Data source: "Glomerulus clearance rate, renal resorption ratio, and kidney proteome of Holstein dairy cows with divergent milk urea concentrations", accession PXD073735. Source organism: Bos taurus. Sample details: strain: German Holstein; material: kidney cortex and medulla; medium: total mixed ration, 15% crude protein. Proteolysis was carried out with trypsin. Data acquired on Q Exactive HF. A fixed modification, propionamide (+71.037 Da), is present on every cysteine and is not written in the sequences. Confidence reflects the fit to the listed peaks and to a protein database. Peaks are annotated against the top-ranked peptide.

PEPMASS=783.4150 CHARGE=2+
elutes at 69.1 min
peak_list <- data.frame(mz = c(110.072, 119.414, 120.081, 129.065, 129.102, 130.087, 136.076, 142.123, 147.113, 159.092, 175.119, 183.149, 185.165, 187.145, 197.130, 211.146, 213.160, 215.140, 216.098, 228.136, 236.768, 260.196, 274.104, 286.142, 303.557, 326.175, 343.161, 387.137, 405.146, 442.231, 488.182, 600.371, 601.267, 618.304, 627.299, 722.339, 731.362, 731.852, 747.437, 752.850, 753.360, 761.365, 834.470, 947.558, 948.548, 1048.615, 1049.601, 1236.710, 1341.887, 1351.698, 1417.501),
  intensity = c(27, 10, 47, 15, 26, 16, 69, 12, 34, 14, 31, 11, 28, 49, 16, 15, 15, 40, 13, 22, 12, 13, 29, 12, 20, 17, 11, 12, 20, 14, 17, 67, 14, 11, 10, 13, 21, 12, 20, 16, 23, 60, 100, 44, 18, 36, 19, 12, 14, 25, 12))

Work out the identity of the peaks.
147.113: y1 +K | 260.196: y2 +I | 600.371: y6 | 747.437: y7 +F | 834.470: y8 +S | 947.558: y9 +I | 1048.615: y10 +T | 1351.698: y13 +GDM | 215.140: b2 +IT | 129.102: y1-18 | 130.087: y1-17 | 197.130: b2-18 | 601.267: b6-18 | 187.145: a2 | 185.165: internal VI-28 | 213.160: internal VI | 274.104: internal TGD | 405.146: internal TGDM | 120.081: Imm-F

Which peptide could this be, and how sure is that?
#1 ITGDMTISFPSGVIK	almost certain

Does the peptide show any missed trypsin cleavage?
None.